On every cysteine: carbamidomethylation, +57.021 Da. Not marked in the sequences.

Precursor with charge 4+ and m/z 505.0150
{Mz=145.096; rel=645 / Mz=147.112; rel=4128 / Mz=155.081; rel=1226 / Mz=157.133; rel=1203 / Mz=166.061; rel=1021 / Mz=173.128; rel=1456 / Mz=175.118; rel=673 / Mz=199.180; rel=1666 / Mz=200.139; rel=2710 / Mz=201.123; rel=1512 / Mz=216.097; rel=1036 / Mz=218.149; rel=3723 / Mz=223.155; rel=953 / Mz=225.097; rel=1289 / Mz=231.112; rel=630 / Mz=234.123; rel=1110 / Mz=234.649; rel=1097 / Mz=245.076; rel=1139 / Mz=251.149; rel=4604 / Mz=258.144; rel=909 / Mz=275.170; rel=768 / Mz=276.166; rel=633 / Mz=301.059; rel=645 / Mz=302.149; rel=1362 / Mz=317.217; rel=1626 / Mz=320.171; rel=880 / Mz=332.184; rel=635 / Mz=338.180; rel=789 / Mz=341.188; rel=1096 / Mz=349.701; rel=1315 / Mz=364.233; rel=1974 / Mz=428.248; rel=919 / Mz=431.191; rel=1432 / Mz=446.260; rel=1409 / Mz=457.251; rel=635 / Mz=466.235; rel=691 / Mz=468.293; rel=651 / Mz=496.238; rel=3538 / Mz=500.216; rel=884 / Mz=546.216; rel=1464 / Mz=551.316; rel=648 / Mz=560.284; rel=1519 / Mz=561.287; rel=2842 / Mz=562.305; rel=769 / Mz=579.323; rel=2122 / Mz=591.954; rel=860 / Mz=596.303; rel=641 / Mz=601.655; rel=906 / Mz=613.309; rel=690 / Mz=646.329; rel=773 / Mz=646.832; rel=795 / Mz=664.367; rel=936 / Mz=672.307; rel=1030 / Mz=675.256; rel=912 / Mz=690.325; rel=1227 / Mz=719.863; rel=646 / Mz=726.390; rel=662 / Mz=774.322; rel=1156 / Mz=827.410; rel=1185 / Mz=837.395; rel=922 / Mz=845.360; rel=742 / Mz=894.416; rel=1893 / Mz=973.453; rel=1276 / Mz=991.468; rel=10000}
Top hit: ILHSQFTAKPGFEDEVAK
Reliability: fairly high
Molecular formula: C92H141N23O28 | Mass error: -0.4 ppm | Matched intensity: 73% | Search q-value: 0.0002 | Precursor neutral mass: 2016.031 Da | Residues whose order the peaks leave open: I1-H3, S4-Q5, T7-A8
Annotation:
y1 147.112
y2 218.149
y3 317.217
y4 446.260
y5 561.287
y6 690.325
y7 837.395
y8 894.416
y9 991.468
y9²⁺ 496.238
y10²⁺ 560.284
y12²⁺ 646.329
y13²⁺ 719.863
y15²⁺ 827.410
b3 364.233
b5 579.323
b6 726.390
y2-H2O 200.139
y2-NH3 201.123
y4-H2O 428.248
y9-H2O 973.453
a2 199.180
PG internal 155.081
SQ internal 216.097
LH-CO internal 223.155
HS internal 225.097
ED internal 245.076
LH internal 251.149
PGF internal 302.149
LHS-H2O internal 320.171
LHS internal 338.180
PGFE internal 431.191
PGFED internal 546.216
PGFEDE internal 675.256
y12²⁺+i 646.832

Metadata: Calculus (<10 mg) decalcified with EDTA (Tryps-IN protocol); EDTA supernatant and washed pellet fractions digested with trypsin and Lys-C, C18 StageTip cleanup; LC-MS/MS on Orbitrap Q Exactive Plus. Sample conditions: organism: Homo sapiens; material: dental calculus (archaeological). Digestion protease: trypsin. Recorded with HCD fragmentation (instrument: Q Exactive Plus).